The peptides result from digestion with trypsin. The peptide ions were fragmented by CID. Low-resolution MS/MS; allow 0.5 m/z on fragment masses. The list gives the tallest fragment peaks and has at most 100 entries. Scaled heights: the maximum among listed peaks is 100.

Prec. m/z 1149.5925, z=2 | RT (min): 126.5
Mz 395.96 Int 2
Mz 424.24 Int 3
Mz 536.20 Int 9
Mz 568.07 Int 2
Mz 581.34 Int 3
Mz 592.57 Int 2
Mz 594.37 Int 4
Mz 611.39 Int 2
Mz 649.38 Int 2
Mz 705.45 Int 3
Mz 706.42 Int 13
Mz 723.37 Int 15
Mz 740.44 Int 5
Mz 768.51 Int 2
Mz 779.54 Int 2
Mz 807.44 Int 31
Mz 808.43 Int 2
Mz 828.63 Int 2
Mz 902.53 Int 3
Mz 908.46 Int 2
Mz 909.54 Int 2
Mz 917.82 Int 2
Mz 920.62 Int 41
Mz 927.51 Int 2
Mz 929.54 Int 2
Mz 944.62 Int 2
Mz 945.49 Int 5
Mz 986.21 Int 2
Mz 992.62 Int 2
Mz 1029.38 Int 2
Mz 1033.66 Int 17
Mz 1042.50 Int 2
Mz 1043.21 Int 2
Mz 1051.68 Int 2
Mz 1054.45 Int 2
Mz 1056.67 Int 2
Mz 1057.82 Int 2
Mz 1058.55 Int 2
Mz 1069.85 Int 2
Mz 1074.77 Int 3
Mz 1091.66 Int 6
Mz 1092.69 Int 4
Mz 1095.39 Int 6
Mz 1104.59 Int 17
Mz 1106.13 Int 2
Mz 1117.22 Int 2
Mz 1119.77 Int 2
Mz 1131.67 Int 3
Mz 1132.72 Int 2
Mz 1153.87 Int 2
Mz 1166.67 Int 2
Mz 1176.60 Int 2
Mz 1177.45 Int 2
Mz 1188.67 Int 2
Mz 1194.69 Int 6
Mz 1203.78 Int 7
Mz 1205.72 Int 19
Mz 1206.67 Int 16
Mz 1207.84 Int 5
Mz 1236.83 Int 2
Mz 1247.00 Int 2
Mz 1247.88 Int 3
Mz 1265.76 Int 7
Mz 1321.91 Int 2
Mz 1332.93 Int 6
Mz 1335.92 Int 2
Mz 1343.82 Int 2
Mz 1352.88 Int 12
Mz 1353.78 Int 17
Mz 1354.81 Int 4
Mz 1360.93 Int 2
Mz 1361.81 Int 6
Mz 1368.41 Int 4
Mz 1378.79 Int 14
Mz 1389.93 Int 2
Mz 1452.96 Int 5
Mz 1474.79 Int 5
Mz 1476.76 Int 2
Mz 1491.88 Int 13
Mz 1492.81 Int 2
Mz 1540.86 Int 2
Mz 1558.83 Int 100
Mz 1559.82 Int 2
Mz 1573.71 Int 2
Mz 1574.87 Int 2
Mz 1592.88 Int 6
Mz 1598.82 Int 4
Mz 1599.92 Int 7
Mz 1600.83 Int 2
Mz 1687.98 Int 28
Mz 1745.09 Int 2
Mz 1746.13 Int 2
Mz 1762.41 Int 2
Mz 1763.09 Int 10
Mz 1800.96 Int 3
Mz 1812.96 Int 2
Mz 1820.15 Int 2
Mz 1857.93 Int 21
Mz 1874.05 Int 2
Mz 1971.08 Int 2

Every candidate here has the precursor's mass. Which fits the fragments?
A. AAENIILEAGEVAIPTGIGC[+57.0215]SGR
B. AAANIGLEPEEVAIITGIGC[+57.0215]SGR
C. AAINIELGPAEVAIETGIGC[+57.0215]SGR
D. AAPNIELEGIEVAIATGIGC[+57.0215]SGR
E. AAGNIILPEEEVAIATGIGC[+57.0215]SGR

AAANIGLEPEEVAIITGIGC[+57.0215]SGR, choice B. The number of matched b and y ions is 10 for A, 28 for B, 10 for C, 10 for D and 11 for E.

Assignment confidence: 0.99
Fragment assignments:
y5 536.20
y6 649.38
y7 706.42
y8 807.44
y9 920.62
y10 1033.66
y11 1104.59
y12 1203.78
y15 1558.83
y16 1687.98
y17 1800.96
y18 1857.93
y18^2 929.54
y19 1971.08
y20^2 1043.21
b7 611.39
b8 740.44
b12 1194.69
b13 1265.76
b14 1378.79
b15 1491.88
b16 1592.88
b18 1763.09
y9-H2O 902.53
y15-H2O 1540.86
b5-NH3 424.24
b7-NH3 594.37
b8-NH3 723.37
b14-NH3 1361.81
b15-NH3 1474.79
b18-NH3 1746.13
y8 iso1 808.43
b15 iso1 1492.81
y15 iso1 1559.82